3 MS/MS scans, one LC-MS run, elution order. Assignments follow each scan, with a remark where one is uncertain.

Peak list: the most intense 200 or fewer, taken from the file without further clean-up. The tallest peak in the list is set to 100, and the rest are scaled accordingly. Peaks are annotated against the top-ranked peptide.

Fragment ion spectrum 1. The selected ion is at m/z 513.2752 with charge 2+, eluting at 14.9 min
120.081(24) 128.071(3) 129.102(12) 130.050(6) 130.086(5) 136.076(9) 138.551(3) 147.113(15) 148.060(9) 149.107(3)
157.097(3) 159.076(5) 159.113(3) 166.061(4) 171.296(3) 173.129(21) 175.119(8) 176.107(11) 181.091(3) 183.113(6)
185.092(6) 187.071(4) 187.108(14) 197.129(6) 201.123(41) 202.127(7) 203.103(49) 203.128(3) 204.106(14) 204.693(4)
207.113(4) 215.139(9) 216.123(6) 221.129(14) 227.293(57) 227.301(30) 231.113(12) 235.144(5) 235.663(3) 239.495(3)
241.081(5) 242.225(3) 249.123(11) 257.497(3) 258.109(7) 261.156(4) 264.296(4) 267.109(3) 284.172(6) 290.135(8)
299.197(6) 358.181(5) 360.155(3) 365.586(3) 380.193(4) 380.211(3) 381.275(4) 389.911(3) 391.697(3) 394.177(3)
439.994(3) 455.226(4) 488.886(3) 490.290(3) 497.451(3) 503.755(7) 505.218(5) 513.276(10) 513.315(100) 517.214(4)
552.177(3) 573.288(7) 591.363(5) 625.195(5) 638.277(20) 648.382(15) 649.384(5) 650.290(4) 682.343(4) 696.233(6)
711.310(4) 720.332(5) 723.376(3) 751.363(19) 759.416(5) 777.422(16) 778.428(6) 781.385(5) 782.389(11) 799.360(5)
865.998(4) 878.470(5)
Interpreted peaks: [(120.081, "immonium F"), (129.102, "y1-H2O+"), (130.086, "y1-NH3+"), (147.113, "y1+"), (221.129, "a2+"), (231.113, "b2-H2O+"), (249.123, "b2+"), (284.172, "y2+"), (360.155, "b3-H2O+"), (380.211, "y7-H2O++"), (513.276, "precursor++"), (591.363, "y5+"), (648.382, "y6+"), (649.384, "y6+ 13C"), (759.416, "y7-H2O+"), (777.422, "y7+"), (778.428, "y7+ 13C"), (878.470, "y8+")]
Putative IDs: {"FTEGPPLHK": "high"}
Calculated monoisotopic mass: 1024.5342 Da; Error: +1.6 ppm; Matched intensity: 21%; Source protein: Matrix metalloproteinase-9 (MMP9, P14780)

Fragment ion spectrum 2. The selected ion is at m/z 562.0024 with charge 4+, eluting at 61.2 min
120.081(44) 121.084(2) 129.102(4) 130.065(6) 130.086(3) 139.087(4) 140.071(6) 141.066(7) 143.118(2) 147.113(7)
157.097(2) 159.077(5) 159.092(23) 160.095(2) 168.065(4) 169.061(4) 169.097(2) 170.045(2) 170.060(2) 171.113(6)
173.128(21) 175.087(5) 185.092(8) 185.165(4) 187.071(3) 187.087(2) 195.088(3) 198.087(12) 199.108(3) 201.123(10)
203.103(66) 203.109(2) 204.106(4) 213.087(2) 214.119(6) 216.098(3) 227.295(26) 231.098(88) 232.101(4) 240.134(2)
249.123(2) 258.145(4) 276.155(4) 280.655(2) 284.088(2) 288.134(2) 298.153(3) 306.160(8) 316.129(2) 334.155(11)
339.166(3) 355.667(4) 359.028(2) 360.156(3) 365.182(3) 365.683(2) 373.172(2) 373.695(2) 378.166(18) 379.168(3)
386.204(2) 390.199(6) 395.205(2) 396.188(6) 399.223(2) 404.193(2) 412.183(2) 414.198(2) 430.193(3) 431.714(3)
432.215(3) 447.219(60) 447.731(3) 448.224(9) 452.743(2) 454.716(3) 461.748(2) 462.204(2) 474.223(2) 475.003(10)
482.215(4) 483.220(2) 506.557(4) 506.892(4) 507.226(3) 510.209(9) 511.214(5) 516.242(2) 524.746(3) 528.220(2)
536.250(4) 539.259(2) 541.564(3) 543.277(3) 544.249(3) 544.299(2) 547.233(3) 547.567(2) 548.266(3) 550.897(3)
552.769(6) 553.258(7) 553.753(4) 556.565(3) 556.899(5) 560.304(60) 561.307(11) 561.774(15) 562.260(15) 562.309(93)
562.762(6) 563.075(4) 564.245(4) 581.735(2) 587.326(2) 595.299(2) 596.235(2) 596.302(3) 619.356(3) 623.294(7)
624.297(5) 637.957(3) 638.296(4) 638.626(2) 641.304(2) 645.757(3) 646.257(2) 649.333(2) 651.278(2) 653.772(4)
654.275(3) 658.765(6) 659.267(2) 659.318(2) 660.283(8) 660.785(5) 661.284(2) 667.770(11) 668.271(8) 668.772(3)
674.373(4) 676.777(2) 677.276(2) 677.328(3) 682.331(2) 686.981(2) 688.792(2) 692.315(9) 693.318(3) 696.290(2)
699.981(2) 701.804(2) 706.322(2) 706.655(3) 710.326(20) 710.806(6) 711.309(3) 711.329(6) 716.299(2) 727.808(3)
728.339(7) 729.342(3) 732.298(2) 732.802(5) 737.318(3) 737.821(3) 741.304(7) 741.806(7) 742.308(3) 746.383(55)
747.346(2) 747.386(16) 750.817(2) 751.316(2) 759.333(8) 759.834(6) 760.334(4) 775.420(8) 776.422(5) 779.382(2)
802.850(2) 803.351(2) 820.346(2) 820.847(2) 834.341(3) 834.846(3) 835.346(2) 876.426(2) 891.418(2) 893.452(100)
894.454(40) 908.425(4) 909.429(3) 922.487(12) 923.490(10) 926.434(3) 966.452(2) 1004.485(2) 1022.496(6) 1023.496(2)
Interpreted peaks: none made
Putative IDs: none found

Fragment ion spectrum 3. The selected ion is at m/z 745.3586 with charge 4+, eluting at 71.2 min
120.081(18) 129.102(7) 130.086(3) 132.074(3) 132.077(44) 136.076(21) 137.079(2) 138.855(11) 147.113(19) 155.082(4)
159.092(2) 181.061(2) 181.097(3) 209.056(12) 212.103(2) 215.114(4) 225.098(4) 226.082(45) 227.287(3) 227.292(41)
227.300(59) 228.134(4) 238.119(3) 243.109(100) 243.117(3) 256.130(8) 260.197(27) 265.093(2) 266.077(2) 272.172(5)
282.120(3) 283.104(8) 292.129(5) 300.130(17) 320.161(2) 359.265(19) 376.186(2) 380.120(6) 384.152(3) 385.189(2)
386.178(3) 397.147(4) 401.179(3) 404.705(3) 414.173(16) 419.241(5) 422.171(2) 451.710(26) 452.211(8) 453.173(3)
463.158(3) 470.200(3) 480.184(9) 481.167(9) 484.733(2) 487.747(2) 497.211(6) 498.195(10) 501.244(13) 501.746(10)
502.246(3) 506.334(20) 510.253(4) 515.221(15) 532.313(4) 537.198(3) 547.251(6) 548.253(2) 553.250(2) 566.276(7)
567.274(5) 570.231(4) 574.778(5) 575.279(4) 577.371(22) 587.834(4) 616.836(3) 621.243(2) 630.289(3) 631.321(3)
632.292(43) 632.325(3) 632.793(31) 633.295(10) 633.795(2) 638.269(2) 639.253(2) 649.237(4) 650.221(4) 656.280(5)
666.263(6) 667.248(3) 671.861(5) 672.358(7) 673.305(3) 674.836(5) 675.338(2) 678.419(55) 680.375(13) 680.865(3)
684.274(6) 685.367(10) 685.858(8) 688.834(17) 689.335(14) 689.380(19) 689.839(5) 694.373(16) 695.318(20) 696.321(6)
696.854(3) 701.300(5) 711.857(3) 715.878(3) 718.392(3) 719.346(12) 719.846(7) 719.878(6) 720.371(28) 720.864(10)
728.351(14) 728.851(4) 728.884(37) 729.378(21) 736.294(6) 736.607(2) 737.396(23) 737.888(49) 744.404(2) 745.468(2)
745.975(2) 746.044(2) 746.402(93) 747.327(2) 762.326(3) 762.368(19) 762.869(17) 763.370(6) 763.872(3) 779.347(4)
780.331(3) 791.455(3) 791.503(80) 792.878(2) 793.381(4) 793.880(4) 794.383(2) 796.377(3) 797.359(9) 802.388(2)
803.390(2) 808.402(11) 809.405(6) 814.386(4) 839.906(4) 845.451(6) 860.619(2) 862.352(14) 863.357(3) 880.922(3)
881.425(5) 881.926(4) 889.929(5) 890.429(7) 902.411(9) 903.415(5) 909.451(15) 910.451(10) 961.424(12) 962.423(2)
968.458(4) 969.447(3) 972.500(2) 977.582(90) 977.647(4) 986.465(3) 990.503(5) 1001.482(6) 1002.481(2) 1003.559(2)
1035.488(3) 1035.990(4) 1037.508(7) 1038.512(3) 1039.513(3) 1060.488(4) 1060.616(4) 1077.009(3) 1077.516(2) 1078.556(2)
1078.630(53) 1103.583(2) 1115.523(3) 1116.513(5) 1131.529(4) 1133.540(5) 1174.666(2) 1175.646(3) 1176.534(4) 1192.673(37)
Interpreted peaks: [(120.081, "immonium F"), (136.076, "immonium Y"), (137.079, "immonium Y 13C"), (272.172, "y2+"), (385.189, "b7-H2O++"), (404.705, "y6++"), (419.241, "y3+"), (451.710, "b8++"), (452.211, "b8++ 13C"), (501.244, "b9++"), (501.746, "b9++ 13C"), (502.246, "b9++ 13C2"), (510.253, "y8-H2O++"), (566.276, "y4+"), (567.274, "y4+ 13C"), (574.778, "b10++"), (575.279, "b10++ 13C"), (631.321, "y5-CH4SO+"), (632.292, "b11++"), (632.793, "b11++ 13C"), (633.295, "b11++ 13C2"), (633.795, "b11++ 13C3"), (688.834, "b12++"), (689.335, "b12++ 13C"), (689.839, "b12++ 13C2"), (695.318, "y5+"), (696.321, "y5+ 13C"), (719.346, "y12-H2O++"), (719.846, "y12-H2O++ 13C"), (728.351, "y12++"), (728.851, "y12++ 13C"), (744.404, "y6-CH4SO+"), (762.368, "b13++"), (762.869, "b13++ 13C"), (763.370, "b13++ 13C2"), (763.872, "b13++ 13C3"), (792.878, "y13-H2O++"), (793.381, "y13-H2O++ 13C"), (793.880, "y13-H2O++ 13C2"), (794.383, "y13-H2O++ 13C3"), (802.388, "b14-NH3++"), (808.402, "y6+"), (809.405, "y6+ 13C"), (845.451, "y7-CH4SO+"), (880.922, "b16-H2O++"), (881.425, "b16-H2O++ 13C"), (881.926, "b16-H2O++ 13C2"), (889.929, "b16++"), (890.429, "b16++ 13C"), (902.411, "b8+"), (903.415, "b8+ 13C"), (909.451, "y7+"), (910.451, "y7+ 13C"), (1001.482, "b9+"), (1002.481, "b9+ 13C"), (1035.488, "b18++"), (1035.990, "b18++ 13C"), (1037.508, "y8+"), (1038.512, "y8+ 13C"), (1039.513, "y8+ 13C2"), (1077.009, "b19-H2O++"), (1077.516, "b19-H2O++ 13C"), (1131.529, "b10-NH3+")]
Putative IDs: {"HRGVYSSDVFDIFPGTYQTLEM[+15.9949]FPR": "very high"}
Calculated monoisotopic mass: 2977.4069 Da; Error: -0.5 ppm; Matched intensity: 25%; Source protein: Ceruloplasmin (CP, P00450)

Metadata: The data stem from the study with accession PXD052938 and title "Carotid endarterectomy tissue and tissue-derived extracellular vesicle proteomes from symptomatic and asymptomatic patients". This one is from Homo sapiens. Tissue was pulverised and extracted in RIPA buffer. EVs were isolated by collagenase digestion, size exclusion chromatography and density gradient ultracentrifugation. Digestion used the PreOmics iST kit (Lys-C/trypsin). Label-free LC-MS/MS was run on an Orbitrap Exploris 480. Proteolysis was carried out with trypsin. Fragmentation was carried out by HCD, with Orbitrap Exploris 480 as the instrument.